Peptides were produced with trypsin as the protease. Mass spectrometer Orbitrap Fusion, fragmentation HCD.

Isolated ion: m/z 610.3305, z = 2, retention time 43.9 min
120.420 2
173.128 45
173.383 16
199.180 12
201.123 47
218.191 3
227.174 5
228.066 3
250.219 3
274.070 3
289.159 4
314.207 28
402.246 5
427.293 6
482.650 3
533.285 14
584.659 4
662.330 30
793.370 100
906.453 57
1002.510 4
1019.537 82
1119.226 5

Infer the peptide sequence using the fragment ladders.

Since the precursor at m/z 610.3305 has charge 2+, its neutral mass is 1218.646 Da.

From the C-terminus, the y series, with water plus one proton (19.018) as its origin:
y2 289.159: +270.141 = a gap, perhaps N + R
y3 402.246: +113.087 = L/I
y4 533.285: +131.039 = M
y5 662.330: +129.045 = E
y6 793.370: +131.040 = M
y7 906.453: +113.083 = L/I
y8 1019.537: +113.084 = L/I
MH+ - last y ion: 200.12 = a gap, perhaps L/I + S, or T + V

Here is the b series, read from the N-terminus and starting from a proton (1.007):
b2 201.123: +200.116 = a gap, perhaps L/I + S, or T + V
b3 314.207: +113.084 = L/I
b4 427.293: +113.086 = L/I

Reading, N- to C-terminus: [gap 200.116]LLMEML[gap 270.141] (unresolved stretches are given as masses). I and L are not distinguished.

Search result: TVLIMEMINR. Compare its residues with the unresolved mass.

- TV: calculated 200.116, observed 200.116
- NR: calculated 270.144, observed 270.141
Whole peptide: calculated 1218.646 Da, measured 1218.646.

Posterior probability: 99%
Peak assignments: 173.128 -> a2+, 199.180 -> int(LI-CO), 201.123 -> b2+, 227.174 -> int(LI), 289.159 -> y2+, 314.207 -> b3+, 402.246 -> y3+, 427.293 -> b4+, 533.285 -> y4+, 662.330 -> y5+, 793.370 -> y6+, 906.453 -> y7+, 1002.510 -> y8-NH3+, 1019.537 -> y8+